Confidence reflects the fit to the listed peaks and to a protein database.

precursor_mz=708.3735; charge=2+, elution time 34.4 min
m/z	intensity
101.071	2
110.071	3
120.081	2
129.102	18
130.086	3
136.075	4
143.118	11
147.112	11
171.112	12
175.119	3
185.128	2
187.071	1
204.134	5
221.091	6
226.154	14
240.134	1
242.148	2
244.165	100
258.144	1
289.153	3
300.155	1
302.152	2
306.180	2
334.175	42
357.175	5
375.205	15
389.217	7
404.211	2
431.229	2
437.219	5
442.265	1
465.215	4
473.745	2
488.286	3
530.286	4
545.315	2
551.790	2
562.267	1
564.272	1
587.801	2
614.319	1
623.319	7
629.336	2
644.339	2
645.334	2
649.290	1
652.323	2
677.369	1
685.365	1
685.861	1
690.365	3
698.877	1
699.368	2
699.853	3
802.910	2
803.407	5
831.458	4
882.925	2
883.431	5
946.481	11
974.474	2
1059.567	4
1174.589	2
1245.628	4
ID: AVADLN[+0.9840]GKEIAEGK [confident]
Mass error: +1.5 ppm
Bond coverage: 8 of 13
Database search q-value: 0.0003
Organism: Nasonia vitripennis
Residues whose order the peaks leave open: A1-V2, G7-I10, A11-E12
Fragment matches: 147.112 y1; 204.134 y2; 404.211 y4; 831.458 y8; 946.481 y9; 473.745 y9++; 1059.567 y10; 530.286 y10++; 1174.589 y11; 587.801 y11++; 1245.628 y12; 623.319 y12++; 171.112 b2; 242.148 b3; 357.175 b4; 129.102 y1-H2O; 130.086 y1-NH3; 614.319 y12-H2O++; 143.118 a2; 699.368 precursor-H2O++; 699.853 precursor-NH3++; 300.155 int. ADL; 442.265 int. KEIA

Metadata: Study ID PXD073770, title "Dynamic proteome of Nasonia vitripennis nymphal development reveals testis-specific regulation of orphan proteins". The biological source of the sample is Nasonia vitripennis. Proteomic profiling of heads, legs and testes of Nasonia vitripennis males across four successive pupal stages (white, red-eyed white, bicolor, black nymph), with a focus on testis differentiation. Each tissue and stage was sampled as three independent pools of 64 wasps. The protease here was trypsin. Measured on Q Exactive HF.